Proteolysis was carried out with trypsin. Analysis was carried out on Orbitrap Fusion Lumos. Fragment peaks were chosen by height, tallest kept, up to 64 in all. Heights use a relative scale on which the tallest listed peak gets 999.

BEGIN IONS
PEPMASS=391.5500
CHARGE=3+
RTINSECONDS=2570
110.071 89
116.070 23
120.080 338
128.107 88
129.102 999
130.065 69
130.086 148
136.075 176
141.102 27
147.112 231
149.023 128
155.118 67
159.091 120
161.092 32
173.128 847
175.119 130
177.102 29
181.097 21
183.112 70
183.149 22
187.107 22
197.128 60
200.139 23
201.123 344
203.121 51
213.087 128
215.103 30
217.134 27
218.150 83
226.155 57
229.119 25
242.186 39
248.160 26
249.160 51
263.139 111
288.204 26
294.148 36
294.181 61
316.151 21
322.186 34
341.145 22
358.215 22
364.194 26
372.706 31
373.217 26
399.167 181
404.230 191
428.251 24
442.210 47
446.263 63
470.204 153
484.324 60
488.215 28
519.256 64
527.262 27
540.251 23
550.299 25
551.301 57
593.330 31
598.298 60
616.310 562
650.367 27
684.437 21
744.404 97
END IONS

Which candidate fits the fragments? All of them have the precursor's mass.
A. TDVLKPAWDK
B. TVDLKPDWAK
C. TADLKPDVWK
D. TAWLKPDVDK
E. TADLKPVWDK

Candidate B. Matched b and y ions by option: 6 for A, 9 for B, 1 for C, 1 for D and 1 for E.

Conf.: secure
Fragment matches:
- y1-H2O, 129.102
- y1-NH3, 130.086
- y1, 147.112
- imm W, 159.091
- a2, 173.128
- b2-H2O, 183.112
- internal VD-CO, 187.107
- y2-H2O, 200.139
- b2, 201.123
- internal PD, 213.087
- internal VD, 215.103
- y2, 218.150
- internal KP, 226.155
- internal DL, 229.119
- internal LK, 242.186
- b3, 316.151
- y6-NH3(2+), 364.194
- y6(2+), 372.706
- internal PDW, 399.167
- y3, 404.230
- internal PDWA, 470.204
- y4, 519.256
- internal KPDW, 527.262
- y5-H2O, 598.298
- y5, 616.310
- y6, 744.404